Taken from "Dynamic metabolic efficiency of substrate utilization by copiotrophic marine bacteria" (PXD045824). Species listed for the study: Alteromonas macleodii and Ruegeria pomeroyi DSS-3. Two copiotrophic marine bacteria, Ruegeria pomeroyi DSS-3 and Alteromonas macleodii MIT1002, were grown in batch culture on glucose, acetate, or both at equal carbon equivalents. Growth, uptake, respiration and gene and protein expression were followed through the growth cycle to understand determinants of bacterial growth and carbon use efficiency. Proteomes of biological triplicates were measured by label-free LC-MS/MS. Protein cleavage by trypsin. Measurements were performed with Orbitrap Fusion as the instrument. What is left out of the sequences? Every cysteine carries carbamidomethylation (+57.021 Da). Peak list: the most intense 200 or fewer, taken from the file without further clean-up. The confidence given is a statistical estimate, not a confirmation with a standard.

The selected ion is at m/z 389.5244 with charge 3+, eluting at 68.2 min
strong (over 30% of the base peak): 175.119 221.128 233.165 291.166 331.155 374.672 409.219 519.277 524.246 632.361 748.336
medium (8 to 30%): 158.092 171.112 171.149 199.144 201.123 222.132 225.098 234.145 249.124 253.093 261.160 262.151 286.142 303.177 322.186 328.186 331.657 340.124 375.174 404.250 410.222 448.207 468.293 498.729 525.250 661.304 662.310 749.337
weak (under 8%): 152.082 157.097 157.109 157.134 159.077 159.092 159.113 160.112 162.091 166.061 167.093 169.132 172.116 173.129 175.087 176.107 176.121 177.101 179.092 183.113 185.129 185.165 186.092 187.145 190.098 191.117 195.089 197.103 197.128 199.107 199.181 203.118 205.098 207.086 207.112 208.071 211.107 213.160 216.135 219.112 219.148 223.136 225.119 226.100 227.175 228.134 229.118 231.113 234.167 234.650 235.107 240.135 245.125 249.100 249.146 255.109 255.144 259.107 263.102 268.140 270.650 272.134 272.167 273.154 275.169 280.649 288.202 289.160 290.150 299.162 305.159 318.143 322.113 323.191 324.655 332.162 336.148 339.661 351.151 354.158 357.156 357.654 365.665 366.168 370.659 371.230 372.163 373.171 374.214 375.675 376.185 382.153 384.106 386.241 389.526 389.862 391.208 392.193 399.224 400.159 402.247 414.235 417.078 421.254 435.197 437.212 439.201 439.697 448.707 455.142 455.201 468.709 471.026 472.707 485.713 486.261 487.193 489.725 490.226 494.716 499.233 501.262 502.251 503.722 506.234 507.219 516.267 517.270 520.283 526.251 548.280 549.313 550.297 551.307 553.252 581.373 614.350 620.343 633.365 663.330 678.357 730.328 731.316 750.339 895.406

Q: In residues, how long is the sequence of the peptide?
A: It contains 10 residues.

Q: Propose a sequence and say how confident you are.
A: GITFSHDFSR
ID confidence: 99%

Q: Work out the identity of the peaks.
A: 175.12 (y1), 262.15 (y2), 409.22 (y3), 524.25 (y4), 661.30 (y5), 331.16 (y5++), 748.34 (y6), 374.67 (y6++), 895.41 (y7), 448.21 (y7++), 498.73 (y8++), 171.11 (b2), 157.11 (y1-H2O), 158.09 (y1-NH3), 245.13 (y2-NH3), 391.21 (y3-H2O), 392.19 (y3-NH3), 506.23 (y4-H2O), 507.22 (y4-NH3), 730.33 (y6-H2O), 731.32 (y6-NH3), 365.67 (y6-H2O++), 439.20 (y7-H2O++), 439.70 (y7-NH3++), 489.73 (y8-H2O++), 389.53 (p+++), 322.11 (SHD-H2O internal), 340.12 (SHD internal), 354.16 (FSH-H2O internal), 372.16 (FSH internal), 400.16 (HDF internal), 487.19 (FSHD internal), 172.12 (b2 M+1), 176.12 (y1 M+1), 331.66 (y5++ M+1), 332.16 (y5++ M+2), 366.17 (y6-H2O++ M+1), 375.17 (y6++ M+1), 375.68 (y6++ M+2), 410.22 (y3 M+1), 448.71 (y7++ M+1), 490.23 (y8-H2O++ M+1), 499.23 (y8++ M+1), 525.25 (y4 M+1), 526.25 (y4 M+2), 662.31 (y5 M+1), 749.34 (y6 M+1), 750.34 (y6 M+2)
Further peaks fit a co-eluting peptide: FLDIGSK (2+, m/z 390.22): 234.15 (y2), 261.16 (b2), 291.17 (y3), 376.19 (b3), 404.25 (y4), 519.28 (y5), 632.36 (y6)